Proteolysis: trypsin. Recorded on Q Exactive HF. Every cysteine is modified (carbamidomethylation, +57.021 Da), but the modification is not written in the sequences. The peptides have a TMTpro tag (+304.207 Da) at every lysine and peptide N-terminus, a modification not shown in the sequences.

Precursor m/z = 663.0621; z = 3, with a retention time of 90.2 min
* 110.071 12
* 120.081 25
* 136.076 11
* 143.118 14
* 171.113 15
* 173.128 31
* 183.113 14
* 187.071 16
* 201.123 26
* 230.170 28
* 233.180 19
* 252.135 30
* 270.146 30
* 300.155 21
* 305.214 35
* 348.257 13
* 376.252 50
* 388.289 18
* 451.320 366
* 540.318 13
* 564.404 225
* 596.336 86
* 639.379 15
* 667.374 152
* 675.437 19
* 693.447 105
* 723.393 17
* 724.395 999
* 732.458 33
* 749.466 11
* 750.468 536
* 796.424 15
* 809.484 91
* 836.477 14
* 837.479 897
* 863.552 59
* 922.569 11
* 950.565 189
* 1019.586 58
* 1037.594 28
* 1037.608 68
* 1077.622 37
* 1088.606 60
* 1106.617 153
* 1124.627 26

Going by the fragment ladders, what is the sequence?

The 3+ precursor ion, m/z 663.0621, has neutral mass 1986.164 Da.

The y series goes from the C-terminus, and its starting value is water plus a proton (19.018):
y1 451.320: +432.302 = K(+304.21)
y2 564.404: +113.084 = L/I
y3 693.447: +129.043 = E
y4 750.468: +57.021 = G
y5 863.552: +113.084 = L/I
y7 1037.608: +174.056 = possibly S + S
Subtract the last y ion from the whole peptide (MH+): 949.56 = residues not identified by this step

b ions: N-terminus first, starting mass one proton (1.007):
b1 376.252: +375.245 = A with the terminal +304.21
b3 596.336: +220.084 = a gap (could be G + Y, in either order)
b4 667.374: +71.038 = A
b5 724.395: +57.021 = G
b6 837.479: +113.084 = L/I
b7 950.565: +113.086 = L/I
b8 1037.594: +87.029 = S
b9 1124.627: +87.033 = S

The steps fix A{220.084}AGLLSSLGELK, where a mass stands for residues that they leave open. Each L may be isoleucine.

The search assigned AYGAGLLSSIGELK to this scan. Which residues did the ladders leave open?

Gap 220.084 -> YG (220.085)
Calculated mass 1986.165 Da; observed 1986.164 Da.

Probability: 99%
Peak identities:
- imm(Y), 136.076
- int. GL-28, 143.118
- int. GL, 171.113
- int. LS-28, 173.128
- int. LS-18, 183.113
- int. GE, 187.071
- int. LS, 201.123
- int. IGE, 300.155
- whole tag, 305.214
- a1, 348.257
- b1, 376.252
- y1, 451.320
- y2, 564.404
- b3, 596.336
- a4, 639.379
- b4, 667.374
- y3-18, 675.437
- y3, 693.447
- b5, 724.395
- y4-18, 732.458
- y4, 750.468
- a6, 809.484
- b6, 837.479
- y5, 863.552
- a7, 922.569
- b7, 950.565
- b8-18, 1019.586
- b8, 1037.594
- y7, 1037.608
- b9-18, 1106.617
- b9, 1124.627